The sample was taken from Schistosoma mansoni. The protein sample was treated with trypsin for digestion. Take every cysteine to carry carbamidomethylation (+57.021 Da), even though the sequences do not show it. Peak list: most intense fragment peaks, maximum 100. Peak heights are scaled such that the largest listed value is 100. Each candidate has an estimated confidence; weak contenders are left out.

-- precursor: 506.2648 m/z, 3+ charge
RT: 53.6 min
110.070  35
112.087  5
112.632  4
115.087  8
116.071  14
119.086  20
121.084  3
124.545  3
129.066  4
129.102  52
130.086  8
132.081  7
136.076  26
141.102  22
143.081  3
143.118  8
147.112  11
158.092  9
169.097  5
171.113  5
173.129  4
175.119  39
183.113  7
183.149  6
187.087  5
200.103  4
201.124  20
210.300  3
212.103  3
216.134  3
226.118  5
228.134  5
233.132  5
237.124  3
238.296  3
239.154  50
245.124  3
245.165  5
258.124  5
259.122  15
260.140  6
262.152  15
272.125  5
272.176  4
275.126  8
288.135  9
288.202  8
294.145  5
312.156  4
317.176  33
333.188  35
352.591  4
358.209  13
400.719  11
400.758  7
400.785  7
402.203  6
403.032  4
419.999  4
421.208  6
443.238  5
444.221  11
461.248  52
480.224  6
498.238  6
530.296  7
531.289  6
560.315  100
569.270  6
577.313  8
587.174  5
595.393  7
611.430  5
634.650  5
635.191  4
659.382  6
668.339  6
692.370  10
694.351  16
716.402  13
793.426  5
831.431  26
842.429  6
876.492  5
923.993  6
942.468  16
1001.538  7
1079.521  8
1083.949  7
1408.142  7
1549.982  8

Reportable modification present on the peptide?
None.

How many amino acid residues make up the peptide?
14 residues in total.

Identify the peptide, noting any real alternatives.
EVTWAVDGVVQASR 99%

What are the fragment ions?
112.087 (imm(R-NH3)); 158.092 (y1-NH3); 175.119 (y1); 201.124 (a2); 245.124 (y2-NH3); 262.152 (y2); 272.125 (int VDG); 312.156 (b3-H2O); 333.188 (y3); 443.238 (y4-H2O); 444.221 (y4-NH3); 461.248 (y4); 498.238 (b4-H2O); 560.315 (y5); 569.270 (b5-H2O); 659.382 (y6); 668.339 (b6-H2O); 716.402 (y7); 831.431 (y8); 1001.538 (y10)

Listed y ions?
y1, y2, y3, y4, y5, y6, y7, y8 and y10.

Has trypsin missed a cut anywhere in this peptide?
There are none.